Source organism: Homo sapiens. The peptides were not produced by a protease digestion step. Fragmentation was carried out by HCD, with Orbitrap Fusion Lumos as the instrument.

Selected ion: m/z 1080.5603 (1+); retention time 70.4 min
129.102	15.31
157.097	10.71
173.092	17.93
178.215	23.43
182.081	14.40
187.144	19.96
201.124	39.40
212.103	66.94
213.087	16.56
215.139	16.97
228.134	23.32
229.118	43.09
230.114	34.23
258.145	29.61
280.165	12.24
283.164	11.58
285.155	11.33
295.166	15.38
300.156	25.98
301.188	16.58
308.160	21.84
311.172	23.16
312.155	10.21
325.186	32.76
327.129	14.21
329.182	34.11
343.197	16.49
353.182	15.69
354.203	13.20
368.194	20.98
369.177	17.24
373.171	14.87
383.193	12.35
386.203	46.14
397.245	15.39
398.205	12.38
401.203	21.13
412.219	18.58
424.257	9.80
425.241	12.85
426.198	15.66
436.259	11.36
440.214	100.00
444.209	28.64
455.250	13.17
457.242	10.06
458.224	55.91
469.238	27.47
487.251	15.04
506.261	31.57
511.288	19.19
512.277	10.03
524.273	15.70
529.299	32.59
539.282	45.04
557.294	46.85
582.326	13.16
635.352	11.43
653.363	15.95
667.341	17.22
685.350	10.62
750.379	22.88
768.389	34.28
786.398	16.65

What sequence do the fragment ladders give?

Since the precursor at m/z 1080.5603 has charge 1+, its neutral mass is 1079.553 Da.

Beginning at water plus a proton (19.018), read the y ions from the C-terminus:
y1 182.081: +163.063 = Y
y2 295.166: +113.085 = L/I
y4 524.273: +229.107 = a gap that fits Q + T (order open)
Spacing between the final y ion and MH+: 556.29 = a gap that this step does not resolve

b-ion ladder, read starting at the N-terminus, from a single proton (1.007):
b2 229.118: +228.111 = a gap that fits D + L/I, or E + V, or M + P (order open)
b3 300.156: +71.038 = A
b4 401.203: +101.047 = T
b5 458.224: +57.021 = G
b6 557.294: +99.070 = V
b7 685.350: +128.056 = Q
b8 786.398: +101.048 = T
Beyond the last b ion, up to the whole peptide (MH+, less water): 276.15 = a gap that fits L/I + Y (order open)

That gives {228.111}ATGVQTLY; these steps do not settle the rest. Each L may be isoleucine.

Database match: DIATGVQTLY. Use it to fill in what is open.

The gap of 228.111 is DI, calculated 228.111.
Whole peptide: calculated 1079.550 Da, measured 1079.553.

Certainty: 0.99
Assigned peaks: 182.081 y1 | 201.124 a2 | 212.103 ATG-18 internal | 229.118 b2 | 230.114 ATG internal | 258.145 TGV internal | 285.155 GVQ internal | 295.166 y2 | 300.156 b3 | 311.172 VQT-18 internal | 325.186 QTL-18 internal | 329.182 VQT internal | 343.197 QTL internal | 386.203 TGVQ internal | 401.203 b4 | 440.214 b5-18 | 458.224 b5 | 506.261 y4-18 | 524.273 y4 | 529.299 a6 | 539.282 b6-18 | 557.294 b6 | 667.341 b7-18 | 685.350 b7 | 768.389 b8-18 | 786.398 b8